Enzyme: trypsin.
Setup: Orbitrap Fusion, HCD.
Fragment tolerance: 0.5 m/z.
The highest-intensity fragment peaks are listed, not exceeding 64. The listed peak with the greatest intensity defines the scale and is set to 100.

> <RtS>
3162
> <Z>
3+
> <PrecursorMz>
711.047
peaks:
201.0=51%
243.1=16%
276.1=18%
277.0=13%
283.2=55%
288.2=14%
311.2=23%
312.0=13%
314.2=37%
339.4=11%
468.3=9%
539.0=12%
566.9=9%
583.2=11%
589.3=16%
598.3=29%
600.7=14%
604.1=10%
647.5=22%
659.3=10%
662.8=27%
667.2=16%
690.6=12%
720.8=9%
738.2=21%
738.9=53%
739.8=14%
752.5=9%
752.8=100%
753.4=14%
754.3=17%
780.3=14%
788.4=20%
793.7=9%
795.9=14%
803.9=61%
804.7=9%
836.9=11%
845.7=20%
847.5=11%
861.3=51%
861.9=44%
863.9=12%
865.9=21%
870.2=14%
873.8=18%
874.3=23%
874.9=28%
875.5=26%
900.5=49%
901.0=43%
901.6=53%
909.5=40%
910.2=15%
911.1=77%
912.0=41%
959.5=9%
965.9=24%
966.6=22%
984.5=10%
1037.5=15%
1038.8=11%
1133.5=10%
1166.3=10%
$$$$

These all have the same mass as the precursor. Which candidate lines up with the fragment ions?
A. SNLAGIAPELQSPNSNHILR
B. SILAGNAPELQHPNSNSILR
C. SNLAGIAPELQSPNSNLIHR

B: SILAGNAPELQHPNSNSILR. For the b and y ions, the match counts are 12 for A, 15 for B and 10 for C.

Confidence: very high
Annotated peaks: 752.8 is y13^2+, 201.0 is b2, 900.5 is y8, 909.5 is y17^2+, 314.2 is b3, 874.3 is y16^2+, 966.6 is b10, 865.9 is b17^2+, 845.7 is y15^2+, 788.4 is y14^2+, 1037.5 is y9, 288.2 is y2, 583.2 is y16^3+ or y10^2+